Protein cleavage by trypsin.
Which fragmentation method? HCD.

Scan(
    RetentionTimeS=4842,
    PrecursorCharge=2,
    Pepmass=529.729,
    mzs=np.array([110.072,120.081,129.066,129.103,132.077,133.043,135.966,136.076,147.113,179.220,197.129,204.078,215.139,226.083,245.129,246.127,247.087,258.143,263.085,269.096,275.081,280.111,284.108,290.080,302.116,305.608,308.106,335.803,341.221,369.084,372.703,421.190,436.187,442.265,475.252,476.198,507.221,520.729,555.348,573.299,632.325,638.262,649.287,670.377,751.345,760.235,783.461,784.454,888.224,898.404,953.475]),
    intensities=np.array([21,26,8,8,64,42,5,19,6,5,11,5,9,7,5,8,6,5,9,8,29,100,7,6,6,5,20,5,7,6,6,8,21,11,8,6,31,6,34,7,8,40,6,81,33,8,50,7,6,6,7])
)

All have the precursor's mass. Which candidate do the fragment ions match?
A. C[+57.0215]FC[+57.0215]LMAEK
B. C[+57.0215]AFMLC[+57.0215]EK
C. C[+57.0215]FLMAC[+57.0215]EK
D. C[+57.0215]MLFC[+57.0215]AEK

Chosen: C (C[+57.0215]FLMAC[+57.0215]EK).

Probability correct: 0.99
Fragment annotation:
mz,ion
147.113,y1 +K
436.187,y3 +C[+57.0215]E
507.221,y4 +A
638.262,y5 +M
751.345,y6 +L
898.404,y7 +F
308.106,b2 +C[+57.0215]F
421.190,b3 +L
129.103,y1-H2O
258.143,y2-H2O
133.043,a1
280.111,a2
245.129,internal-LM
290.080,internal-C[+57.0215]E
476.198,internal-LMAC[+57.0215]
120.081,F immonium